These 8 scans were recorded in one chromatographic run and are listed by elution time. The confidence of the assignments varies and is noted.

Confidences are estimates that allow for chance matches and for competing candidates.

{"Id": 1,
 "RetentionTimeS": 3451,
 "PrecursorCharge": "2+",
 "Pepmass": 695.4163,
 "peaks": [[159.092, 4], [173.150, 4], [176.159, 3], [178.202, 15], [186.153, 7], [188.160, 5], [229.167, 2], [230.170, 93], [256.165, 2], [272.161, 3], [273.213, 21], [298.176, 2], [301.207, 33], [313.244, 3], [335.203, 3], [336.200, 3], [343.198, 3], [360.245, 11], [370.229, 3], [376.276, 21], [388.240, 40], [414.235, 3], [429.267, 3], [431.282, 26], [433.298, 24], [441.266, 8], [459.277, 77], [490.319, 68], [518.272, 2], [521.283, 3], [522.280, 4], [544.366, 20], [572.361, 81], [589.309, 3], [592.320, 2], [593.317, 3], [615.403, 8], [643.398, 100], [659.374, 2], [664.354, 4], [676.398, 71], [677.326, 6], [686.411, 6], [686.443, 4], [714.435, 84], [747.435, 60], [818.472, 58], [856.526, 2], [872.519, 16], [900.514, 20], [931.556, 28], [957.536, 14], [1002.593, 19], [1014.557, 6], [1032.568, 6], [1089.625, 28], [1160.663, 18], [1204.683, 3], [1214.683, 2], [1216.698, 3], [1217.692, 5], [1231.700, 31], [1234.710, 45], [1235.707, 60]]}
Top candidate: (+229.16)-ASALAAWGGK(+229.16) (confidence 0.99)
Mods: a TMT 6/10/11-plex tag on the N-terminus and a TMT 6/10/11-plex tag on K10
Theoretical neutral mass: 1388.8182 Da
Explained intensity: 81%
Cleavage: one end was not made by the enzyme
Fragment annotation:
* 376.28 = y1
* 433.30 = y2
* 490.32 = y3
* 676.40 = y4
* 747.44 = y5
* 818.47 = y6
* 931.56 = y7
* 1002.59 = y8
* 1089.63 = y9
* 301.21 = b1
* 388.24 = b2
* 459.28 = b3
* 572.36 = b4
* 643.40 = b5
* 714.44 = b6
* 900.51 = b7
* 957.54 = b8
* 1014.56 = b9
* 659.37 = y4-NH3
* 370.23 = b2-H2O
* 441.27 = b3-H2O
* 273.21 = a1
* 360.25 = a2
* 431.28 = a3
* 544.37 = a4
* 615.40 = a5
* 686.44 = a6
* 872.52 = a7
* 686.41 = precursor-H2O++
* 256.17 = internal ALA
* 272.16 = internal SAL
* 343.20 = internal SALA
* 159.09 = immonium W
* 230.17 = tag ion

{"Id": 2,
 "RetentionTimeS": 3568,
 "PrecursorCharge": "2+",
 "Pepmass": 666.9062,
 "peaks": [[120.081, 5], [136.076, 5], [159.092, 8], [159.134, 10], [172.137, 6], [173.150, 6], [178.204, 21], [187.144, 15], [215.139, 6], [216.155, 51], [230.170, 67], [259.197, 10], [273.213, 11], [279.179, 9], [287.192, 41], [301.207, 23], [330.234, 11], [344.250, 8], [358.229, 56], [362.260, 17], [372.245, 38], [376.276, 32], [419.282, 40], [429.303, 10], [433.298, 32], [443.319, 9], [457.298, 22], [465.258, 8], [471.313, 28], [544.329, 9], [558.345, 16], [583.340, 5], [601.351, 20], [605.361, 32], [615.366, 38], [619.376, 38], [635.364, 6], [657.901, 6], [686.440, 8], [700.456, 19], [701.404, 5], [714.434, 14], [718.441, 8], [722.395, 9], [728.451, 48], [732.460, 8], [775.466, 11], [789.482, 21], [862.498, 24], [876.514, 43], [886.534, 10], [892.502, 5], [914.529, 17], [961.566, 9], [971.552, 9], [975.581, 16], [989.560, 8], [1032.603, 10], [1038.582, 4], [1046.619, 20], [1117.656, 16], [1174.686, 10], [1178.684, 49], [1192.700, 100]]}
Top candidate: (+229.16)-AAVSGVWGK(+229.16) (confidence 0.75)
Fragment annotation:
* 376.28 = y1
* 433.30 = y2
* 619.38 = y3
* 718.44 = y4
* 775.47 = y5
* 862.50 = y6
* 961.57 = y7
* 1032.60 = y8
* 301.21 = b1
* 372.25 = b2
* 471.31 = b3
* 558.35 = b4
* 615.37 = b5
* 714.43 = b6
* 273.21 = a1
* 344.25 = a2
* 443.32 = a3
* 686.44 = a6
* 657.90 = precursor-H2O++
* 159.09 = immonium W
* 230.17 = tag ion

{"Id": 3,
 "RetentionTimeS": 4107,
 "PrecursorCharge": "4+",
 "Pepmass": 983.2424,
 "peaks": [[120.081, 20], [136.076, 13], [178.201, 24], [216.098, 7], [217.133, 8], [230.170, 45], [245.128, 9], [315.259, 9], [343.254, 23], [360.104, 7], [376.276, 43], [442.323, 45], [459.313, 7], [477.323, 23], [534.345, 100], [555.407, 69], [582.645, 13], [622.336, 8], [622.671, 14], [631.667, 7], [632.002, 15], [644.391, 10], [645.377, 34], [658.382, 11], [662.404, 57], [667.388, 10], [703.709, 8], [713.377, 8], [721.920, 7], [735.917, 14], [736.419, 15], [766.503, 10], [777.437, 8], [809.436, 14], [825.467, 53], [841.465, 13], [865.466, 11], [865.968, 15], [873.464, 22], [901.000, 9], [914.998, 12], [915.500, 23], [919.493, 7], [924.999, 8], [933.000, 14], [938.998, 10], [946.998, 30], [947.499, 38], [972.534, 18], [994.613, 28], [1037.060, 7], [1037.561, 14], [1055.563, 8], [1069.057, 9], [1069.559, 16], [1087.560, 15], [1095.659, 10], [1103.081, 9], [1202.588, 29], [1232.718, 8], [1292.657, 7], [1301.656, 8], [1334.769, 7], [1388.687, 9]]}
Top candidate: (+229.16)-LVLPGGIDTHTHM(+15.99)QFPFMGSQSVDDFYQGTK(+229.16) at M+2 (confidence 0.98)
Mods: a TMT 6/10/11-plex tag on the N-terminus, oxidation on M13 and a TMT 6/10/11-plex tag on K31
Theoretical neutral mass: 3926.9377 Da
Explained intensity: 78%
Fragment annotation:
* 376.28 = y1
* 477.32 = y2
* 534.35 = y3
* 662.40 = y4
* 825.47 = y5
* 972.53 = y6
* 1087.56 = y7
* 1202.59 = y8
* 1301.66 = y9
* 1388.69 = y10
* 343.25 = b1
* 442.32 = b2
* 555.41 = b3
* 766.50 = b6
* 994.61 = b8
* 1095.66 = b9
* 1232.72 = b10
* 667.39 = b11++
* 735.92 = b12++
* 809.44 = b13++
* 873.46 = b14++
* 582.65 = b14+++
* 947.00 = b15++
* 631.67 = b15+++
* 1069.06 = b17++
* 459.31 = y2-H2O
* 644.39 = y4-H2O
* 645.38 = y4-NH3
* 1069.56 = y7-H2O
* 658.38 = b11-H2O++
* 315.26 = a1
* 216.10 = internal SQ
* 217.13 = internal FP-CO
* 245.13 = internal FP
* 120.08 = immonium F
* 136.08 = immonium Y
* 230.17 = tag ion
* 632.00 = b15+++ M+1
* 736.42 = b12++ M+1
* 947.50 = b15++ M+1

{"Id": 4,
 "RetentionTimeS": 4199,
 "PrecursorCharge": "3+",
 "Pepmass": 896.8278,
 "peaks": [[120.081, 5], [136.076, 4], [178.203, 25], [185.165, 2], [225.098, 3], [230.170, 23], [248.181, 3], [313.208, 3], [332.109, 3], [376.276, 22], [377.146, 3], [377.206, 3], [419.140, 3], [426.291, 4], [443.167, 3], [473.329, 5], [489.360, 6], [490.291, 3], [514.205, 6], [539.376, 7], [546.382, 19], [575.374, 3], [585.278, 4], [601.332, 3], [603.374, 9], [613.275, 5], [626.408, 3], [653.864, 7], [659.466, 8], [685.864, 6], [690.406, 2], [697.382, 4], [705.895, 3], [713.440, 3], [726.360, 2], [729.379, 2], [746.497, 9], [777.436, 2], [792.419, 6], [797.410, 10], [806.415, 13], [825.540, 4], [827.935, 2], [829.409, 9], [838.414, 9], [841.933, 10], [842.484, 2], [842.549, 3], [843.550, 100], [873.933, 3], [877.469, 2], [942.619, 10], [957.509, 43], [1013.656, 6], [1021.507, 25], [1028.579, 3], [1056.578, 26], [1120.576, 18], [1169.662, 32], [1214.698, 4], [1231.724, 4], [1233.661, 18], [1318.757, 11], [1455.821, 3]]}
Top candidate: (+229.16)-M(+15.99)LISSEDVLHSW(+31.99)AVPSLGLK(+229.16) (confidence 0.90)
Mods: a TMT 6/10/11-plex tag on the N-terminus, oxidation on M1, dioxidation on W12 and a TMT 6/10/11-plex tag on K20
Theoretical neutral mass: 2687.4610 Da
Explained intensity: 80%
Fragment annotation:
* 376.28 = y1
* 489.36 = y2
* 546.38 = y3
* 659.47 = y4
* 746.50 = y5
* 843.55 = y6
* 942.62 = y7
* 1013.66 = y8
* 1231.72 = y9
* 1318.76 = y10
* 1455.82 = y11
* 377.21 = b1
* 490.29 = b2
* 603.37 = b3
* 690.41 = b4
* 777.44 = b5
* 1021.51 = b7
* 1120.58 = b8
* 1233.66 = b9
* 685.86 = b10++
* 729.38 = b11++
* 838.41 = b12++
* 873.93 = b13++
* 825.54 = y6-H2O
* 1214.70 = y9-NH3
* 426.29 = b2-CH4SO
* 539.38 = b3-CH4SO
* 626.41 = b4-CH4SO
* 713.44 = b5-CH4SO
* 842.48 = b6-CH4SO
* 957.51 = b7-CH4SO
* 1056.58 = b8-CH4SO
* 1169.66 = b9-CH4SO
* 829.41 = b12-H2O++
* 575.37 = a3
* 225.10 = internal HS
* 332.11 = internal SED
* 377.15 = internal SW(+31.99)A
* 419.14 = internal SSED
* 443.17 = internal HSW(+31.99)
* 514.21 = internal HSW(+31.99)A
* 230.17 = tag ion

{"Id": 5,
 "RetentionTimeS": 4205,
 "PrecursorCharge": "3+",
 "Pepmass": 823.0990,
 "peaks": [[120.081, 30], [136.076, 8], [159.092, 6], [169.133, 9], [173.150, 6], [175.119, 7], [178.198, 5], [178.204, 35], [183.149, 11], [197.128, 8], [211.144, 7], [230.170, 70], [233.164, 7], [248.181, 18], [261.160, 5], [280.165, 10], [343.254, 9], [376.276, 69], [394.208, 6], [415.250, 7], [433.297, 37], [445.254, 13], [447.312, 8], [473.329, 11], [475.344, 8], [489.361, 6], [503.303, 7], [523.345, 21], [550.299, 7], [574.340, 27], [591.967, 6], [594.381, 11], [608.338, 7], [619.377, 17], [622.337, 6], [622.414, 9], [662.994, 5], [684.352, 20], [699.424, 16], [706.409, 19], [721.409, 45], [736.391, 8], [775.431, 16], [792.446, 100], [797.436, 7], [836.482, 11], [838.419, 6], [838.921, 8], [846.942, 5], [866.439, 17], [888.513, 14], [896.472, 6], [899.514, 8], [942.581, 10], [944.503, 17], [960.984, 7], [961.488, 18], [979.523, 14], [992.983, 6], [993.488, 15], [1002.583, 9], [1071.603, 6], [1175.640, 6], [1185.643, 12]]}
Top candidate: (+229.16)-GQPGDIFHQ(+0.98)TWANYFVK(+229.16) (confidence 0.80); else (+229.16)-GQPGDIFHQTWAN(+0.98)YFVK(+229.16) (confidence 0.10)
Fragment annotation, taking the likeliest candidate:
* 376.28 = y1
* 475.34 = y2
* 622.41 = y3
* 899.51 = y5
* 415.25 = b2
* 684.35 = b5
* 797.44 = b6
* 944.50 = b7
* 120.08 = immonium F
* 136.08 = immonium Y
* 159.09 = immonium W
* 230.17 = tag ion

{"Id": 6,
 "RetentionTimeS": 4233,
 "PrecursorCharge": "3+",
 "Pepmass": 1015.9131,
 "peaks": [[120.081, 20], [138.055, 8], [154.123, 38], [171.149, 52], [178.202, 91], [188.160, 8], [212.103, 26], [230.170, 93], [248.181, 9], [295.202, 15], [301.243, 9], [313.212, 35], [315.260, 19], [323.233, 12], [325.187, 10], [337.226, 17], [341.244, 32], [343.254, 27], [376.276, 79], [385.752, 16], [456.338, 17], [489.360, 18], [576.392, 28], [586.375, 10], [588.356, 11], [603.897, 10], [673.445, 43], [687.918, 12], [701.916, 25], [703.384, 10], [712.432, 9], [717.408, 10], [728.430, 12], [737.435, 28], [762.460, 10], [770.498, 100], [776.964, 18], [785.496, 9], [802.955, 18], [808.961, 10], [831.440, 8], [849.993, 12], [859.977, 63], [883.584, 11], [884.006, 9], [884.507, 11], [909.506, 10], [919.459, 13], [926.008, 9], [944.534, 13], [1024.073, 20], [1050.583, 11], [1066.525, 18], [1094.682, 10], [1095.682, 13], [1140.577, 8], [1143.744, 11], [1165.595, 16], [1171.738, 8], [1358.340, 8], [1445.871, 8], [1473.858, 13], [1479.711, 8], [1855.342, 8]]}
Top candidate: (+229.16)-LLTIDRDLM(+15.99)VAQFSTPNLPPSLK(+229.16) at M+2 (confidence 0.95)
Mods: a TMT 6/10/11-plex tag on the N-terminus, oxidation on M9 and a TMT 6/10/11-plex tag on K23
Theoretical neutral mass: 3042.7193 Da
Explained intensity: 40%
Fragment annotation:
* 376.28 = y1
* 489.36 = y2
* 576.39 = y3
* 673.45 = y4
* 337.23 = y4++
* 770.50 = y5
* 385.75 = y5++
* 883.58 = y6
* 1094.68 = y8
* 343.25 = b1
* 456.34 = b2
* 785.50 = b5
* 315.26 = a1
* 325.19 = internal PNL
* 120.08 = immonium F
* 230.17 = tag ion
* 1095.68 = y8 M+1

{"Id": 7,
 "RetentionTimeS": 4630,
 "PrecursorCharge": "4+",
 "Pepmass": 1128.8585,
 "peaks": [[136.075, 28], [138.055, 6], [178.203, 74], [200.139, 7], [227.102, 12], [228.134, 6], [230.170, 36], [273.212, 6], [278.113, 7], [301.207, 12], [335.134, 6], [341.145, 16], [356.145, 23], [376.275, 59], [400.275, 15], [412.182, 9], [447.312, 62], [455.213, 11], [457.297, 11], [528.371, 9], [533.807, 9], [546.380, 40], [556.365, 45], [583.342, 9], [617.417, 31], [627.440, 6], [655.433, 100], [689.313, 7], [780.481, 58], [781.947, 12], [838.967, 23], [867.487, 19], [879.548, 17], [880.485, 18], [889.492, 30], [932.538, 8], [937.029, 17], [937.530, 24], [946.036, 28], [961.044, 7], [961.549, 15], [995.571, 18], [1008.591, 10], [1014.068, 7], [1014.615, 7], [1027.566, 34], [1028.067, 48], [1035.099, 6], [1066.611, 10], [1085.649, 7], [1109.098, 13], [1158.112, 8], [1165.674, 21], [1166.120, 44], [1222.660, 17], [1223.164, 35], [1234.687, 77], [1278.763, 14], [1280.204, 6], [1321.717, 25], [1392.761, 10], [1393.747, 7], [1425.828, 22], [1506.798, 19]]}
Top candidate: (+229.16)-AVGVVPQDAVLFHNTIYYNLLYGNINASPEEVYAVAK(+229.16) at M+2 (confidence 0.98)
Mods: a TMT 6/10/11-plex tag on the N-terminus and a TMT 6/10/11-plex tag on K37
Theoretical neutral mass: 4509.3990 Da
Explained intensity: 86%
Fragment annotation:
* 376.28 = y1
* 447.31 = y2
* 546.38 = y3
* 617.42 = y4
* 780.48 = y5
* 879.55 = y6
* 1008.59 = y7
* 1234.69 = y9
* 1321.72 = y10
* 1392.76 = y11
* 1506.80 = y12
* 301.21 = b1
* 400.28 = b2
* 457.30 = b3
* 556.37 = b4
* 655.43 = b5
* 995.57 = b8
* 1066.61 = b9
* 1165.67 = b10
* 1278.76 = b11
* 1425.83 = b12
* 781.95 = b13++
* 838.97 = b14++
* 889.49 = b15++
* 946.04 = b16++
* 1027.57 = b17++
* 1109.10 = b18++
* 1166.12 = b19++
* 1222.66 = b20++
* 528.37 = y3-H2O
* 880.49 = b15-H2O++
* 937.03 = b16-H2O++
* 937.53 = b16-NH3++
* 273.21 = a1
* 627.44 = a5
* 200.14 = internal NL-CO
* 227.10 = internal PE
* 228.13 = internal NL
* 278.11 = internal YN
* 335.13 = internal YGN
* 341.15 = internal PQD
* 356.15 = internal PEE
* 412.18 = internal PQDA
* 455.21 = internal PEEV
* 689.31 = internal PEEVYA
* 136.08 = immonium Y
* 230.17 = tag ion
* 1028.07 = b17++ M+1
* 1223.16 = b20++ M+1

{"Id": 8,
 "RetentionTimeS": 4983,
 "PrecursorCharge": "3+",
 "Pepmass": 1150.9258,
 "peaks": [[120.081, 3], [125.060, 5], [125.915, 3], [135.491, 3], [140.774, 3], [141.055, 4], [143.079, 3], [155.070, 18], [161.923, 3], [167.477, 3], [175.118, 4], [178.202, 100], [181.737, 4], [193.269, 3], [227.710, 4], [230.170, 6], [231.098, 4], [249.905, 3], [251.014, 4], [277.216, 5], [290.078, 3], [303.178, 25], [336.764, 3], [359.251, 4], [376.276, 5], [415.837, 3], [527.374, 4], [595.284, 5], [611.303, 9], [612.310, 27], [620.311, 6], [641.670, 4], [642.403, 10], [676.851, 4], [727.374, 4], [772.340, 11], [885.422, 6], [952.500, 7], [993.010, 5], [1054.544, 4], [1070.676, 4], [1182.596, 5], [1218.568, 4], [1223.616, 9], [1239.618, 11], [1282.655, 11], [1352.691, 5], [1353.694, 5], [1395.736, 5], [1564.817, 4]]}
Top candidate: (+229.16)-ALIDM(+15.99)YTEGILDLTEMIGQLVLC(+57.02)PPDQR at M+1 (confidence 0.99)
Mods: a TMT 6/10/11-plex tag on the N-terminus, oxidation on M5 and carbamidomethylation on C23
Theoretical neutral mass: 3448.7495 Da
Explained intensity: 37%
Fragment annotation:
* 175.12 = y1
* 303.18 = y2
* 612.31 = y5
* 772.34 = y6
* 885.42 = y7
* 1282.66 = y11
* 1395.74 = y12
* 527.37 = b3
* 642.40 = b4
* 952.50 = b6
* 1182.60 = b8
* 1239.62 = b9
* 1352.69 = b10
* 595.28 = y5-NH3
* 230.17 = tag ion
* 1353.69 = b10 M+1

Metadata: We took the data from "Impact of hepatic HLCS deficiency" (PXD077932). Source species: Mus musculus. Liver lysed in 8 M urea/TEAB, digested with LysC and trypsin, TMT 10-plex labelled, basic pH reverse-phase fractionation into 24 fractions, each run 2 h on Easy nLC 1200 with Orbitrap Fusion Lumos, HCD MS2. The sample: run type: fraction series; material: liver; genotype: Hlcs floxed; time: 24 h fasted; tmt mix: eGFP-injected control and iCre-injected Hlcs liver knockout; fraction: 12. The proteins underwent trypsin digestion. Note that the data were acquired on Orbitrap Fusion Lumos with HCD fragmentation.